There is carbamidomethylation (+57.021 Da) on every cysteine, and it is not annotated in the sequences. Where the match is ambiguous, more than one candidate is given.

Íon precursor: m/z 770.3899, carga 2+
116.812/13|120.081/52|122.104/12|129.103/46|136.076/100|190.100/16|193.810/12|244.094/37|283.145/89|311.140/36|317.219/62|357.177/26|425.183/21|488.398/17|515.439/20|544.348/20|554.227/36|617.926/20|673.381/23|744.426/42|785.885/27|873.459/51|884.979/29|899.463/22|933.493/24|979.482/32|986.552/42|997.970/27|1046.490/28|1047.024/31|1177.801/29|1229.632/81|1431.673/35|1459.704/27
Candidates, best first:
  YFNELEAENIKGL, 99%
Mods: none
Theoretical neutral mass: 1538.7617 Da
Precursor error: +2.3 ppm
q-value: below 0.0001
Stretches of unproven order: Y1-F2, N9-I10, K11-L13
Matched peaks: 136.08 (immonium Y), 283.15 (a2), 1229.63 (y11), 317.22 (y3), 120.08 (immonium F), 873.46 (y8), 744.43 (y7), 986.55 (y9), 244.09 (NE internal), 554.23 (b4), 311.14 (b2), 357.18 (NEL internal), 673.38 (y6), 425.18 (b3), 544.35 (y5)

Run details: The sample analysed here came from Salmonella enterica subsp. enterica serovar Typhimurium str. 14028S. The digesting enzyme was trypsin. MS/MS acquired on Q Exactive.